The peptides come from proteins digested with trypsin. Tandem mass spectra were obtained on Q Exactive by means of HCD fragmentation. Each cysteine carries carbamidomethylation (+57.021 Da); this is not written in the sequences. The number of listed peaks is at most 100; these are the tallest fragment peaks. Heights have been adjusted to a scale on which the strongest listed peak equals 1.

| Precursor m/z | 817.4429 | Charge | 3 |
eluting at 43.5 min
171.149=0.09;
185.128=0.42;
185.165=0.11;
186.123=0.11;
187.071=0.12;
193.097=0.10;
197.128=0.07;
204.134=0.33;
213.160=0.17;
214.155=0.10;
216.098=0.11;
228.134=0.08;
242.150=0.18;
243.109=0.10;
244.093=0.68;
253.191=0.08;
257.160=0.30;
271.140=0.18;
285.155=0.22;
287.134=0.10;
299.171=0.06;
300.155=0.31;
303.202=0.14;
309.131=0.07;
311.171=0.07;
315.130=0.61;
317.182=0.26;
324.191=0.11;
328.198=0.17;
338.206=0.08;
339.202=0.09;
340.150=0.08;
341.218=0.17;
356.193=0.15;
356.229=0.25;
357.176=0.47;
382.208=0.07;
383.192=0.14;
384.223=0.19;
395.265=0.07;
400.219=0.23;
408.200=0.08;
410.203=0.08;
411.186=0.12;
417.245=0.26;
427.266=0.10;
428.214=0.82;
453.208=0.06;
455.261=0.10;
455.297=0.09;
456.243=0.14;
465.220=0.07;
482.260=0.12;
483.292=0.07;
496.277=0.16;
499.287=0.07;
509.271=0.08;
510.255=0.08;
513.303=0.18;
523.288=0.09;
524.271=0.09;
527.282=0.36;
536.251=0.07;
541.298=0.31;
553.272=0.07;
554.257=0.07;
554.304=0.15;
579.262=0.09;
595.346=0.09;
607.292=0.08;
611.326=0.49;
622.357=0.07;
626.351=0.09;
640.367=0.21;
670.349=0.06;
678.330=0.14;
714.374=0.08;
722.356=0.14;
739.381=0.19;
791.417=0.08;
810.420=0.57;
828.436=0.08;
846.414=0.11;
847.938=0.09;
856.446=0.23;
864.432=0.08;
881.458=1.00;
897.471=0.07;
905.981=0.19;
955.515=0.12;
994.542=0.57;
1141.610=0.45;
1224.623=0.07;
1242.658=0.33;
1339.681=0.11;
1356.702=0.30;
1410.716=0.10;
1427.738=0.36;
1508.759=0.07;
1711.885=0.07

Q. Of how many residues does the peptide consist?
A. A total of 25 residues.

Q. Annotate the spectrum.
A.
b2: 185.128
internal-LV-CO: 185.165
y2-H2O: 186.123
internal-AD: 187.071
y2: 204.134
internal-LV: 213.160
internal-QL-CO: 214.155
internal-NT: 216.098
internal-GGI: 228.134
internal-QL: 242.150
internal-DQ: 244.093
internal-AAQ: 271.140
internal-GGGI: 285.155
internal-ANT: 287.134
internal-IAN: 299.171
b3: 300.155
y3: 303.202
internal-GHN: 309.131
internal-ADQ: 315.130
internal-QLV: 341.218
internal-GIAN: 356.193
internal-DQL: 357.176
internal-IAAQ: 384.223
y4-NH3: 400.219
internal-GHNV: 408.200
b4-H2O: 410.203
b4-NH3: 411.186
y4: 417.245
b4: 428.214
internal-DQLV: 456.243
a5: 513.303
b5-H2O: 523.288
b5-NH3: 524.271
b5: 541.298
y5: 554.304
y6: 611.326
b6-H2O: 622.357
b6: 640.367
y14 2+: 714.374
y7-NH3: 722.356
y7: 739.381
y8: 810.420
y18-NH3 2+: 847.938
y18 2+: 856.446
y9-NH3: 864.432
y9: 881.458
y19-NH3 2+: 897.471
y19 2+: 905.981
y20 2+: 955.515
y10: 994.542
y11: 1141.610
y12: 1242.658
y13-NH3: 1339.681
y13: 1356.702
y14-NH3: 1410.716
y14: 1427.738
y18: 1711.885

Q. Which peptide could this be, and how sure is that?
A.
- IADQLVVGGGIANTFIAAQGHNVGK (0.99)

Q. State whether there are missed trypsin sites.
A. Zero missed sites.

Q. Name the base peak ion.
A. What appears at m/z 881.458 is y9, namely the last 9 residues (AAQGHNVGK), charge 1+.

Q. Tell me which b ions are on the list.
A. b2, b3, b4, b5 and b6.

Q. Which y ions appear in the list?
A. y2, y3, y4, y5, y6, y7, y8, y9, y10, y11, y12, y13, y14, y18, y19 and y20.